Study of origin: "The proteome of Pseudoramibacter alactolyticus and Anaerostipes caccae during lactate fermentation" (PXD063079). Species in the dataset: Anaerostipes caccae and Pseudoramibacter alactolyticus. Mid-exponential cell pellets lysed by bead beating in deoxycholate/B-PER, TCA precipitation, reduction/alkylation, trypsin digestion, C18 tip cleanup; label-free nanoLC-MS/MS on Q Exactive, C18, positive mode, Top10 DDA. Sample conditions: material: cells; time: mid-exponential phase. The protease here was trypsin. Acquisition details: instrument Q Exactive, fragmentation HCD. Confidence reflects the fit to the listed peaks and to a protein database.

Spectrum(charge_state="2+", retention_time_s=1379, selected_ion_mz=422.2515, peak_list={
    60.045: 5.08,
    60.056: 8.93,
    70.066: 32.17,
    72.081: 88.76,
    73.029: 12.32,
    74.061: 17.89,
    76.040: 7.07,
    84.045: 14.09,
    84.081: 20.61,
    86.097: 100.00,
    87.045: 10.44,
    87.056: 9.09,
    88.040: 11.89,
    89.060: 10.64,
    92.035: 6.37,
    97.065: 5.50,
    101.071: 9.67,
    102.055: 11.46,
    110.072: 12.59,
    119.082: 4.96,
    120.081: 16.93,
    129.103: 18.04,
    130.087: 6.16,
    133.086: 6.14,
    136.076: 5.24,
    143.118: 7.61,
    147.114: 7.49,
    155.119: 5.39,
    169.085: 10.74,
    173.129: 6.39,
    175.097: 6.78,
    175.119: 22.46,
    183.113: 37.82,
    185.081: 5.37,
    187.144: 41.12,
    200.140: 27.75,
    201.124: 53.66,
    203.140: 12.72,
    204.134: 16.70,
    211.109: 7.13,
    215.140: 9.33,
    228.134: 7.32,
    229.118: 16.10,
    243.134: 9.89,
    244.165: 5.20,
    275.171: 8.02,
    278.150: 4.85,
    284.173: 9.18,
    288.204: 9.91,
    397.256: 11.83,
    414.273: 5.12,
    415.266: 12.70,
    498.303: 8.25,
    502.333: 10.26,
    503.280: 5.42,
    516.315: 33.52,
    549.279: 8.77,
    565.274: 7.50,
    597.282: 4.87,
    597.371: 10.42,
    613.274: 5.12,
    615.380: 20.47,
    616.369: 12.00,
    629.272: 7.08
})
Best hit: NLLEVAGK
How sure: confident
Modifications: none
Calculated mass: 842.4862 Da
Mass error: +2.7 ppm
Matched intensity: 37%
Cleavages seen: 5 of 7
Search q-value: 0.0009
Source protein: PF03932 family protein CutC (cutC, B0MJA3)
Protein's organism: Anaerostipes caccae
Residues the ladder does not order: N1-L2, E4-V5
Assignments: y1 = 147.114; y2 = 204.134; y3 = 275.171; y5 = 503.280; y6 = 616.369; b2 = 228.134; y1-H2O = 129.103; y1-NH3 = 130.087; b2-NH3 = 211.109; a1 = 87.056; a2 = 200.140; imm V = 72.081; imm E-H2O = 84.045; imm K-NH3 = 84.081; imm L/I = 86.097; imm E = 102.055